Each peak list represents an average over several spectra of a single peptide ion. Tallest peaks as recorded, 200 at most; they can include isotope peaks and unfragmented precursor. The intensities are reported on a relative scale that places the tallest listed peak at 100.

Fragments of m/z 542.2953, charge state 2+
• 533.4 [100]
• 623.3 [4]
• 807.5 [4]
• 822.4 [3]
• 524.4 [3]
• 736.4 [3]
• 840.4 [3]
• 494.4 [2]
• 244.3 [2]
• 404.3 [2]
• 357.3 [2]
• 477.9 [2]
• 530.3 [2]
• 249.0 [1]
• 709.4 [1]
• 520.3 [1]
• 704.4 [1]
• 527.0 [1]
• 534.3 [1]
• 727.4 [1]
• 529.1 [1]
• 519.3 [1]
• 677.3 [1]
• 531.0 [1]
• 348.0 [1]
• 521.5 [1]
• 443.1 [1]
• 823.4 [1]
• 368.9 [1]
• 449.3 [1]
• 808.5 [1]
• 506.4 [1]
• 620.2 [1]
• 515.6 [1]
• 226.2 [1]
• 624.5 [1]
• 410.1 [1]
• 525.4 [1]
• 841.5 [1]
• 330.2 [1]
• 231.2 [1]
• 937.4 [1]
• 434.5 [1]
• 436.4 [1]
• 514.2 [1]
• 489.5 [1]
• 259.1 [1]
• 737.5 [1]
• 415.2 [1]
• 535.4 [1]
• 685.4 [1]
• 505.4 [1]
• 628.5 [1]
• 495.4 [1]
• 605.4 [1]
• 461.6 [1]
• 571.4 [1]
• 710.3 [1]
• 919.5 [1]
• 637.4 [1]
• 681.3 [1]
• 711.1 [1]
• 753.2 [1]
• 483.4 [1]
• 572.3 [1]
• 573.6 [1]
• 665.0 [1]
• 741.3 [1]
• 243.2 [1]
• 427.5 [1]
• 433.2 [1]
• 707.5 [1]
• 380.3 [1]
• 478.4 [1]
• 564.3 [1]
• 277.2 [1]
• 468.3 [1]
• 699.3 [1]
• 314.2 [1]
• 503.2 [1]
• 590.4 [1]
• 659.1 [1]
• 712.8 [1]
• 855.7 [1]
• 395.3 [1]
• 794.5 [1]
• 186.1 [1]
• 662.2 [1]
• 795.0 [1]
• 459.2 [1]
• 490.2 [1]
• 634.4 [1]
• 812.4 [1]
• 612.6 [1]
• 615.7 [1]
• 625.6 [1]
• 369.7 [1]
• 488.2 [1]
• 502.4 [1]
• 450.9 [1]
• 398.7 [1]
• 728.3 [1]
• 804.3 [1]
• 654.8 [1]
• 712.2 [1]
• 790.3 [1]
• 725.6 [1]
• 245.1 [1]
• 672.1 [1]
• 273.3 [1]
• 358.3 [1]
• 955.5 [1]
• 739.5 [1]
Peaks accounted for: 244.3 is y2 | 494.4 is y4 | 495.4 is y4 13C | 533.4 is precursor-H2O 2+ | 623.3 is y5 | 736.4 is y6 | 737.5 is y6 13C | 807.5 is y7 | 808.5 is y7 13C | 822.4 is b7-H2O | 823.4 is b7-H2O 13C | 840.4 is b7 | 841.5 is b7 13C
Interpretation: EFALEHLPK
Conf.: near certain, 99%
Chemical formula: C51H78N12O14; Monoisotopic mass: 1082.5760 Da; Bond coverage: 5 of 8; Species: Schizosaccharomyces pombe

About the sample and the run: Biological source: Schizosaccharomyces pombe. Peptide fragmentation: CID. Low-resolution MS/MS; allow 0.5 m/z on fragment masses.